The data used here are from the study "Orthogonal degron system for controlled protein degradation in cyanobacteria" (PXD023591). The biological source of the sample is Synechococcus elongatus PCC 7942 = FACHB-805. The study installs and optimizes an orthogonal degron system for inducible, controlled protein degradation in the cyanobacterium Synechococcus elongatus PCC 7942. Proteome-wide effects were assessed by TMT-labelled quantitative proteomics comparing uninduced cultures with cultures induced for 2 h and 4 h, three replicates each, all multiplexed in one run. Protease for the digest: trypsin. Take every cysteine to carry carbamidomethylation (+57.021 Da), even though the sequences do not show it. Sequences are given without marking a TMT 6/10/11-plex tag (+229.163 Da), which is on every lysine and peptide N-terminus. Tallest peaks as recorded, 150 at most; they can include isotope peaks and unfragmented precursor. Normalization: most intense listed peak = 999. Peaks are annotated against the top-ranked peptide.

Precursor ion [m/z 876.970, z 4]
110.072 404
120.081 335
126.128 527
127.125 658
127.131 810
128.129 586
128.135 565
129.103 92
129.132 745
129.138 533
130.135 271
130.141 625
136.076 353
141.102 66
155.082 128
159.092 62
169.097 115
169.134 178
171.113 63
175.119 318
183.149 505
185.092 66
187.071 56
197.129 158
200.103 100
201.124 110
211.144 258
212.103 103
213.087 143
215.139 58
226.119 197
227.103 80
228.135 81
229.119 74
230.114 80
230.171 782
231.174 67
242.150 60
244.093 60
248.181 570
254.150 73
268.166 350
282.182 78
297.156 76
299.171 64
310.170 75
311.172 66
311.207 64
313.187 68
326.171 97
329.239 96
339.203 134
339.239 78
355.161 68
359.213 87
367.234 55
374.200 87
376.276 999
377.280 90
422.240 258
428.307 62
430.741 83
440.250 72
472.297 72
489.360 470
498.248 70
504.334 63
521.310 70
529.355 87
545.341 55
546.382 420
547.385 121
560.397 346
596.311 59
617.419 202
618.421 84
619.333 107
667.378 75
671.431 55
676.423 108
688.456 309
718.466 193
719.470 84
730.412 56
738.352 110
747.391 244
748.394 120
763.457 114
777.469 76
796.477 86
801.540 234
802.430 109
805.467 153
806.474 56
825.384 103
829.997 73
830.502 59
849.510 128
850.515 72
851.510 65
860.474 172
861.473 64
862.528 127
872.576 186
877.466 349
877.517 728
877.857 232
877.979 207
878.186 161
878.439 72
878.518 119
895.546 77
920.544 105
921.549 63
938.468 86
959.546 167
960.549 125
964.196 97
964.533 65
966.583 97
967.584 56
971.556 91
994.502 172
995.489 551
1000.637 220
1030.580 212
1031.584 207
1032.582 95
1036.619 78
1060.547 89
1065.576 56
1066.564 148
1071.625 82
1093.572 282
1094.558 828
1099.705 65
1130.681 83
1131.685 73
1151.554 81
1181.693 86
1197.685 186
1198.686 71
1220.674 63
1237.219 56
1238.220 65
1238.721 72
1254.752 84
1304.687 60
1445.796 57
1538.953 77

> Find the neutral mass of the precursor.
3503.851 Da = 4 × (m/z − 1.00728).

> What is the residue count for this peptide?
A total of 30 residues.

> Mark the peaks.
376.276 is y1, 489.360 is y2, 546.382 is y3, 617.419 is y4, 718.466 is y5, 849.510 is y6, 920.544 is y7, 1130.681 is y9, 359.213 is b1, 472.297 is b2, 619.333 is b3, 747.391 is b4, 860.474 is b5, 959.546 is b6, 1030.580 is b7, 529.355 is y3-NH3, 796.477 is b5-CH4SO, 895.546 is b6-CH4SO, 966.583 is b7-CH4SO, 212.103 is internal-AGT-H2O, 226.119 is internal-PAG, 230.114 is internal-AGT, 242.150 is internal-AGI, 268.166 is internal-VAP, 282.182 is internal-PLA, 297.156 is internal-APAG, 339.203 is internal-VAPA, 136.076 is imm. Y, 230.171 is tag ion, 126.128 is tag reporter, 127.125 is tag reporter, 127.131 is tag reporter, 128.129 is tag reporter, 128.135 is tag reporter, 129.132 is tag reporter, 129.138 is tag reporter, 130.135 is tag reporter, 130.141 is tag reporter, 231.174 is tag ion 13C, 377.280 is y1 13C, 547.385 is y3 13C, 618.421 is y4 13C, 719.470 is y5 13C, 748.394 is b4 13C, 850.515 is y6 13C, 861.473 is b5 13C, 921.549 is y7 13C, 960.549 is b6 13C, 967.584 is b7-CH4SO 13C, 1031.584 is b7 13C, 1032.582 is b7 13C2, 1131.685 is y9 13C

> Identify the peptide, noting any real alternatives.
EIM[+15.9949]QLVAPAGPMYQAGTLSGNPLAMTAGIK, secure

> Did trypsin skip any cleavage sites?
It has none.

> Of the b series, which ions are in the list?
b1, b2, b3, b4, b5, b6 and b7.